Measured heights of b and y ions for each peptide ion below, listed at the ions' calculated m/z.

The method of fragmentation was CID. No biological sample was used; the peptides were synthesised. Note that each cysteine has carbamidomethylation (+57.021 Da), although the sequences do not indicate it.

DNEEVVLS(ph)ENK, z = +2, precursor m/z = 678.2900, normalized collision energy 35
230.077 (9) b2
261.156 (5) y2
359.120 (9) b3
385.178 (6) y6 2+
390.198 (6) y3
488.162 (26) b4
499.234 (5) y8 2+
557.197 (89) y4
563.755 (27) y9 2+
587.231 (54) b5
620.776 (70) y10 2+
670.281 (100) y5
686.299 (15) b6
769.349 (61) y6
799.383 (53) b7
868.418 (29) y7
997.460 (19) y8
1095.424 (2) b9
1126.503 (5) y9
1209.467 (2) b10

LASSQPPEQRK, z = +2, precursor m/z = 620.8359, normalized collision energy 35
185.128 (1) b2
272.160 (3) b3
303.214 (5) y2
359.193 (2) b4
377.714 (1) y6 2+
431.272 (9) y3
441.743 (3) y7 2+
485.259 (5) y8 2+
487.251 (11) b5
528.775 (21) y9 2+
547.783 (1) b10 2+
560.315 (1) y4
564.294 (5) y10 2+
584.304 (1) b6
657.368 (7) y5
754.421 (100) y6
810.399 (5) b8
882.479 (8) y7
969.511 (2) y8
1056.543 (3) y9

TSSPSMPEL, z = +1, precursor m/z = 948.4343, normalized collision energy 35
358.197 (50) y3
460.204 (1) b5
489.238 (11) y4
591.244 (86) b6
673.323 (100) y6
688.297 (3) b7
760.355 (49) y7
817.340 (27) b8

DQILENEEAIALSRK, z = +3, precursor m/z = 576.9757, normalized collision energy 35
244.093 (28) b2
357.177 (14) b3
470.261 (4) b4
565.812 (29) y10 2+
630.333 (25) y11 2+
686.875 (83) y12 2+
687.451 (88) y6
743.417 (100) y13 2+

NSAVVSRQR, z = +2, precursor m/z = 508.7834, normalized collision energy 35
175.119 (81) y1
202.082 (74) b2
273.119 (100) b3
273.659 (15) y4 2+
303.178 (33) y2
323.193 (22) y5 2+
357.698 (7) b7 2+
372.188 (59) b4
408.246 (70) y7 2+
421.728 (11) b8 2+
451.762 (41) y8 2+
459.279 (15) y3
471.256 (22) b5
546.311 (26) y4
645.379 (52) y5
714.389 (33) b7
744.448 (22) y6
815.485 (41) y7
842.448 (44) b8

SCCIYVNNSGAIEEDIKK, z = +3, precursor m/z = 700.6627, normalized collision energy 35
248.070 (5) b2
316.684 (5) y5 2+
408.101 (6) b3
503.319 (2) y4
521.185 (4) b4
545.293 (1) y10 2+
602.314 (2) y11 2+
632.361 (2) y5
659.336 (13) y12 2+
684.248 (5) b5
708.870 (5) y13 2+
761.404 (3) y6
783.316 (2) b6
790.402 (64) y14 2+
846.944 (36) y15 2+
874.488 (2) y7
926.959 (100) y16 2+
945.525 (1) y8
1002.547 (2) y9

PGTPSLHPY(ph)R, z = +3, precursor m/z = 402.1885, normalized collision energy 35
155.081 (8) b2
175.119 (5) y1
256.129 (9) b3
258.104 (20) y3 2+
326.634 (24) y4 2+
345.682 (85) b7 2+
353.182 (3) b4
383.176 (14) y5 2+
394.208 (18) b8 2+
418.149 (7) y2
426.692 (4) y6 2+
440.214 (1) b5
475.218 (50) y7 2+
515.201 (100) y3
525.742 (28) y8 2+
553.298 (19) b6
554.253 (34) y9 2+
652.260 (6) y4
690.357 (9) b7
852.376 (1) y6

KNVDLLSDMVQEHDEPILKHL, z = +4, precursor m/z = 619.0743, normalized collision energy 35
243.145 (1) b2
269.161 (8) y2
342.214 (5) b3
360.742 (15) y6 2+
367.873 (1) y9 3+
385.724 (3) b7 2+
397.256 (3) y3
410.887 (2) y10 3+
425.263 (6) y7 2+
443.237 (3) b8 2+
453.574 (3) y11 3+
457.241 (6) b4
482.777 (2) y8 2+
486.596 (8) y12 3+
508.758 (3) b9 2+
510.340 (10) y4
530.277 (23) y13 3+
542.259 (2) b14 3+
551.306 (10) y9 2+
558.292 (3) b10 2+
568.619 (11) y14 3+
570.325 (47) b5
585.274 (1) b15 3+
597.630 (39) y15 3+
623.424 (2) y5
635.324 (7) y16 3+
655.319 (3) b17 3+
673.019 (7) y17 3+
679.857 (35) y11 2+
683.409 (24) b6
686.842 (1) b12 2+
693.014 (2) b18 3+
711.361 (4) y18 3+
720.477 (13) y6
729.391 (66) y12 2+
735.712 (1) b19 3+
744.384 (4) y19 3+
755.372 (2) b13 2+
770.441 (9) b7
781.398 (13) b20 3+
782.398 (8) y20 3+
794.911 (33) y13 2+
812.885 (23) b14 2+
849.519 (3) y7
852.425 (43) y14 2+
877.407 (34) b15 2+
885.468 (22) b8
895.941 (100) y15 2+
925.933 (1) b16 2+
952.483 (9) y16 2+
964.546 (2) y8
982.475 (3) b17 2+
1009.025 (3) y17 2+
1016.508 (10) b9
1066.538 (13) y18 2+
1103.065 (1) b19 2+
1115.577 (2) b10

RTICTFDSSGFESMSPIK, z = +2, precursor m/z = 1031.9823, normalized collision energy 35
357.250 (15) y3
371.240 (4) b3
444.282 (10) y4
498.247 (5) y9 2+
531.271 (3) b4
534.743 (2) b9 2+
541.763 (3) y10 2+
563.253 (2) b10 2+
575.322 (3) y5
585.279 (6) y11 2+
632.318 (6) b5
636.788 (2) b11 2+
642.792 (3) y12 2+
662.354 (16) y6
701.309 (1) b12 2+
716.327 (7) y13 2+
744.825 (2) b13 2+
766.851 (6) y14 2+
779.387 (11) b6
791.397 (8) y7
810.345 (4) b14 2+
846.866 (10) y15 2+
853.861 (7) b15 2+
894.414 (100) b7
902.387 (14) b16 2+
903.408 (12) y16 2+
938.465 (9) y8
953.932 (6) y17 2+
958.930 (10) b17 2+
981.446 (10) b8
995.487 (29) y9
1068.478 (6) b9
1082.519 (4) y10
1125.499 (11) b10
1169.551 (73) y11
1272.568 (18) b11
1284.578 (6) y12
1401.610 (32) b12
1431.646 (8) y13
1488.642 (13) b13
1532.694 (3) y14
1619.683 (17) b14
1706.715 (39) b15
1805.808 (1) y16
1906.856 (3) y17
1916.852 (7) b17

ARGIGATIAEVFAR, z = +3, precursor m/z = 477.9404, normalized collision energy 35
175.119 (8) y1
246.156 (28) y2
311.171 (8) y5 2+
314.182 (5) b7 2+
346.690 (41) y6 2+
370.724 (45) b8 2+
393.224 (100) y3
398.251 (5) b4
403.232 (15) y7 2+
406.243 (60) b9 2+
453.756 (11) y8 2+
455.272 (1) b5
492.293 (73) y4
520.298 (69) b11 2+
526.310 (5) b6
574.327 (3) y11 2+
593.833 (31) b12 2+
602.838 (3) y12 2+
621.336 (97) y5
627.357 (24) b7
629.351 (32) b13 2+
692.373 (77) y6
740.441 (29) b8
805.457 (3) y7
811.478 (8) b9
940.521 (5) b10

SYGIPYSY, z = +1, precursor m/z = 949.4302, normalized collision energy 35
421.208 (1) b4
432.177 (1) y3
518.261 (2) b5
529.229 (100) y4
642.313 (2) y5
681.324 (6) b6
699.335 (3) y6
768.356 (15) b7

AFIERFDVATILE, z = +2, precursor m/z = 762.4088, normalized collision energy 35
261.145 (26) y2
374.229 (8) y3
475.276 (14) y4
546.313 (20) y5
575.798 (22) b10 2+
596.814 (2) y10 2+
617.341 (6) b5
632.340 (76) b11 2+
645.382 (6) y6
653.356 (10) y11 2+
688.882 (100) b12 2+
879.436 (10) b7
907.477 (2) y8
978.504 (48) b8
1049.542 (34) b9
1150.589 (34) b10
1263.673 (76) b11
1376.757 (2) b12

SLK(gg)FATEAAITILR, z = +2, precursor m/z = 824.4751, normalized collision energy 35
288.203 (7) y2
401.287 (13) y3
443.261 (54) b3
446.232 (2) b7 2+
502.335 (70) y4
517.269 (4) b9 2+
529.814 (3) y10 2+
590.330 (30) b4
603.348 (1) y11 2+
615.419 (28) y5
624.335 (2) b11 2+
661.367 (26) b5
680.877 (4) b12 2+
686.456 (34) y6
724.417 (86) y12 2+
737.419 (8) b13 2+
757.493 (43) y7
762.414 (19) b6
780.959 (8) y13 2+
886.536 (29) y8
891.457 (14) b7
962.494 (20) b8
987.583 (58) y9
1033.531 (14) b9
1058.620 (65) y10
1146.615 (43) b10
1205.689 (100) y11
1247.663 (9) b11
1360.747 (8) b12
1447.827 (2) y12
1473.831 (7) b13